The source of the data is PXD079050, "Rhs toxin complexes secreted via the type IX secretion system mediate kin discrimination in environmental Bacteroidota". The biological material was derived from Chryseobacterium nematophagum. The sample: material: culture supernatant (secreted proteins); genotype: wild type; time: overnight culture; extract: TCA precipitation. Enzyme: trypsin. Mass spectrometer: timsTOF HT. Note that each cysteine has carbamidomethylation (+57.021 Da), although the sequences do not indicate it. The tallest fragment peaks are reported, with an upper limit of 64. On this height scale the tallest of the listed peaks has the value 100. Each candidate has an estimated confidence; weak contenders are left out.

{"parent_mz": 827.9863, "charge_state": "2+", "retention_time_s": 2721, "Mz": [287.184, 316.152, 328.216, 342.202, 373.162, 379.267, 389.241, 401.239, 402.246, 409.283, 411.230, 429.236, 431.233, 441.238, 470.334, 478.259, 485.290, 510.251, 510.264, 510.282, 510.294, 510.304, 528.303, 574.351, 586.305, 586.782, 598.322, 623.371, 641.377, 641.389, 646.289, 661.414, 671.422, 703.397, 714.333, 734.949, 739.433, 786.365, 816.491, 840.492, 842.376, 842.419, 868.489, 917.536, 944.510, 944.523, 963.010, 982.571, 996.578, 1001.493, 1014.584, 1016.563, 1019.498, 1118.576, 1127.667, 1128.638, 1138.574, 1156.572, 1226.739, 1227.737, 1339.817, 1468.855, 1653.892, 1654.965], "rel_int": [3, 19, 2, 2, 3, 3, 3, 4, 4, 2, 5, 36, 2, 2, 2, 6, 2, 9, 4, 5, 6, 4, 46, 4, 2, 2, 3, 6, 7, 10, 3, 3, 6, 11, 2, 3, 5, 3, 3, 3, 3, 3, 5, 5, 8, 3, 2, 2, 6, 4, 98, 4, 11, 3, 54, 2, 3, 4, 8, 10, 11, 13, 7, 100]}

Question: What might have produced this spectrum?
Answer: SVEIVLPTLEGKLEK (99%)

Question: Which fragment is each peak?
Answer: [(1654.965, "precursor"), (1014.584, "y9"), (1127.667, "y10"), (528.303, "b5"), (429.236, "b4"), (316.152, "b3"), (1468.855, "y13"), (703.397, "y6"), (1339.817, "y12"), (1227.737, "y11 isotope"), (641.389, "b6"), (1226.739, "y11"), (996.578, "y9-18"), (510.294, "b5-18"), (623.371, "b6-18"), (411.230, "b4-18"), (917.536, "y8"), (401.239, "a4"), (574.351, "y5"), (389.241, "y3"), (734.949, "y13(2+)"), (816.491, "y7"), (661.414, "y12-18(2+)"), (441.238, "int. PTLE"), (342.202, "int. VEI")]

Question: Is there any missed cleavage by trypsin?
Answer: 1 missed: after K12.